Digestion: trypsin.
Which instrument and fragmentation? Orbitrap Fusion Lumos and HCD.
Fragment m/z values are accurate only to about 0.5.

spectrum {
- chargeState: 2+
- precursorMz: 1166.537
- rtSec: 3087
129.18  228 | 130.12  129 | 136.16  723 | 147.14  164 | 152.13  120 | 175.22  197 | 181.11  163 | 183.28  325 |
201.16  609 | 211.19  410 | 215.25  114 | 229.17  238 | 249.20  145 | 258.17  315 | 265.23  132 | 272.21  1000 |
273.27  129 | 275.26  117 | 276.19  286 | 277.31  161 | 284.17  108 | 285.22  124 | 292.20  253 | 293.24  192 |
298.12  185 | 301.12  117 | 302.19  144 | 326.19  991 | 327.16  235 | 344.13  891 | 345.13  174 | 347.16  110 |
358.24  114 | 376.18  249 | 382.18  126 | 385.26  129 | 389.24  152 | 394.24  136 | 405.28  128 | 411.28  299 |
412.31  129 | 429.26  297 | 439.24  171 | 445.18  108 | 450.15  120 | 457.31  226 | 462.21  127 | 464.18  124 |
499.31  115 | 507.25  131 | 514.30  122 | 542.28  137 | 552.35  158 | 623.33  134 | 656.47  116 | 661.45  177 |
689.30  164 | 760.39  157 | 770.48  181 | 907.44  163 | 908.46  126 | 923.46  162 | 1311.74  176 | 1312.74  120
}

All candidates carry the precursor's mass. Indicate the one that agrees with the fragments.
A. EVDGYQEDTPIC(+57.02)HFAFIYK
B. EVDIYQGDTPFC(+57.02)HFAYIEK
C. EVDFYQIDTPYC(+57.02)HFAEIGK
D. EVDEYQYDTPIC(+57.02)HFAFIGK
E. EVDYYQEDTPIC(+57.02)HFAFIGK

The answer is B. Totals of matched b and y ions: 3 for A, 12 for B, 5 for C, 4 for D and 5 for E.

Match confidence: secure, 99%
Assignments:
129.18,y_1-18
136.16,immonium Y
147.14,y_1
201.16,a_2
211.19,b_2-18
229.17,b_2
258.17,y_2-18
276.19,y_2
326.19,b_3-18
344.13,b_3
389.24,y_3
429.26,a_4
439.24,b_4-18
457.31,b_4
552.35,y_4
623.33,y_5
656.47,y_10^2+
770.48,y_6
907.44,y_7
1311.74,y_10
1312.74,y_10 M+1